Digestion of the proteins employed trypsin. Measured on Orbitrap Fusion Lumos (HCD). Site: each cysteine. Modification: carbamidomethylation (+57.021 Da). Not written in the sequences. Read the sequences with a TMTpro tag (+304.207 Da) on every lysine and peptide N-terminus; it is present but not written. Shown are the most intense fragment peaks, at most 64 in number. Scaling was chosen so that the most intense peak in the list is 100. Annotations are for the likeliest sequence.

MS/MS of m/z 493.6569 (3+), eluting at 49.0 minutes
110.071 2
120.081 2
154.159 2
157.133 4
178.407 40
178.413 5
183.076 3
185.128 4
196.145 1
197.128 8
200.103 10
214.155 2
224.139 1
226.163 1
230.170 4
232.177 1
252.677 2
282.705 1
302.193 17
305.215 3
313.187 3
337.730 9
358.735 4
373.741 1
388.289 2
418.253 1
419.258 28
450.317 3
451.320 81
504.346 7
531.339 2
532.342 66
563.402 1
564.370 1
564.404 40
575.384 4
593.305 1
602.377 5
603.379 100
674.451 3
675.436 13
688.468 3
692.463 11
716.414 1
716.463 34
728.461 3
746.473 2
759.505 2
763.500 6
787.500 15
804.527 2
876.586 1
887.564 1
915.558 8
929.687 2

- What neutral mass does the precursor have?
  1477.949 Da, i.e. (m/z − 1.00728) × 3.

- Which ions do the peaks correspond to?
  {"y1 +K": 451.32, "y1^2": 226.16, "y2 +I": 564.40, "y2^2": 282.71, "y3 +Q": 692.46, "y4 +A": 763.50, "y5 +L": 876.59, "b1 +N": 419.26, "b2 +I": 532.34, "b3 +A": 603.38, "b4 +L": 716.46, "b5 +A": 787.50, "b6 +Q": 915.56, "y3-H2O": 674.45, "y3-NH3": 675.44, "y4-NH3": 746.47, "y4-NH3^2": 373.74, "a2": 504.35, "a3": 575.38, "a4": 688.47, "a5": 759.51, "a6": 887.56, "int IA-CO": 157.13, "int IA": 185.13, "int AQ": 200.10, "int LAQ": 313.19, "intact tag": 305.22}

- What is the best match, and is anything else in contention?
  NIALAQIK
Conf.: high, 99%

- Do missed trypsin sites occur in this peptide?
  There are none.

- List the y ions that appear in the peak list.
  y1, y2, y3, y4 and y5.

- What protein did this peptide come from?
  Leucine-rich PPR motif-containing protein, mitochondrial (LRPPRC, P42704), residues 1182 to 1189.

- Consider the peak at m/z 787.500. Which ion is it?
  The identity of the m/z 787.500 peak is b5: the first 5 residues (NIALA), charge 1+.